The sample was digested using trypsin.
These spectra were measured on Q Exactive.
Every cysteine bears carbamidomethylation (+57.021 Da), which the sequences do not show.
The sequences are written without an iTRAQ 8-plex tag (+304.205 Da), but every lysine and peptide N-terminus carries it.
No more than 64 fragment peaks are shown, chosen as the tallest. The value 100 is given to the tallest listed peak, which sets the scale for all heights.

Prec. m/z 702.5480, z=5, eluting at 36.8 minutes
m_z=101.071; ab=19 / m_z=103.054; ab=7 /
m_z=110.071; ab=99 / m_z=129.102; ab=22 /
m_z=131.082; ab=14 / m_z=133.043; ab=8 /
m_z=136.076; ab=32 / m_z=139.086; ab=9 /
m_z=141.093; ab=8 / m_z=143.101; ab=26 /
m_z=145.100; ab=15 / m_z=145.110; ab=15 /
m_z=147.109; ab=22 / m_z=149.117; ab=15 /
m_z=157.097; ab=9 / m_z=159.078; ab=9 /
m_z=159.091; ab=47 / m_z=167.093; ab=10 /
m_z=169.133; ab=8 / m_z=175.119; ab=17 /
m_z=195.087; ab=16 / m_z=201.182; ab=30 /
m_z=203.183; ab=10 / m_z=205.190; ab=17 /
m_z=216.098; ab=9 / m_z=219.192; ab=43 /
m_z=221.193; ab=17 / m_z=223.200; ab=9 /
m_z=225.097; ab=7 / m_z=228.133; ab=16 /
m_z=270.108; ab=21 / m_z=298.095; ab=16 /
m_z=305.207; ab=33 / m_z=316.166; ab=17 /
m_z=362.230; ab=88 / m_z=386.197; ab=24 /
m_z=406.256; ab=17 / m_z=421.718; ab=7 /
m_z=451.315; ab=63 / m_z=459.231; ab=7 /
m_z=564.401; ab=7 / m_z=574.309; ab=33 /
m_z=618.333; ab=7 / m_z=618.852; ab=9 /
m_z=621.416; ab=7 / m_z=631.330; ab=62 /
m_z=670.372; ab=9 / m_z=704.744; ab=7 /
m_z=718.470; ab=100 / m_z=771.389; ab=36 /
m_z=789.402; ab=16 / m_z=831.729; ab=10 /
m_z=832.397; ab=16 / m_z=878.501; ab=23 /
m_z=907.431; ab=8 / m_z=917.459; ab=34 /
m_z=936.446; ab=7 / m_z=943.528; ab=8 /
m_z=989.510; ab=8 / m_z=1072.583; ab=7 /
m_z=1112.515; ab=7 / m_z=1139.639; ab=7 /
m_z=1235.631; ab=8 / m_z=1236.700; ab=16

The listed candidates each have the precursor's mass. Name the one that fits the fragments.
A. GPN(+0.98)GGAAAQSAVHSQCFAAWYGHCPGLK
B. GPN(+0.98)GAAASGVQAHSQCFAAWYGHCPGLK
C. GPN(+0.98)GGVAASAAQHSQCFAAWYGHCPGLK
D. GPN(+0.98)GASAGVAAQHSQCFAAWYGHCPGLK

Best fit: D

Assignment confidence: fairly confident
Fragment ions: 101.071 = immonium Q; 110.071 = immonium H; 129.102 = internal-GV-CO; 133.043 = immonium C(cam); 136.076 = immonium Y; 157.097 = internal-GV; 159.091 = immonium W; 167.093 = internal-GH-CO; 195.087 = internal-GH; 216.098 = internal-SQ; 225.097 = internal-HS; 228.133 = internal-AGV; 270.108 = internal-PN(+0.98)G; 298.095 = internal-HC; 362.230 = b1; 451.315 = y1; 564.401 = y2; 574.309 = b3; 618.333 = y8++; 621.416 = y3; 631.330 = b4; 718.470 = y4; 771.389 = b6-H2O; 789.402 = b6; 831.729 = y19+++; 878.501 = y5; 907.431 = y22+++; 917.459 = b8; 936.446 = y23+++; 1072.583 = y7; 1235.631 = y8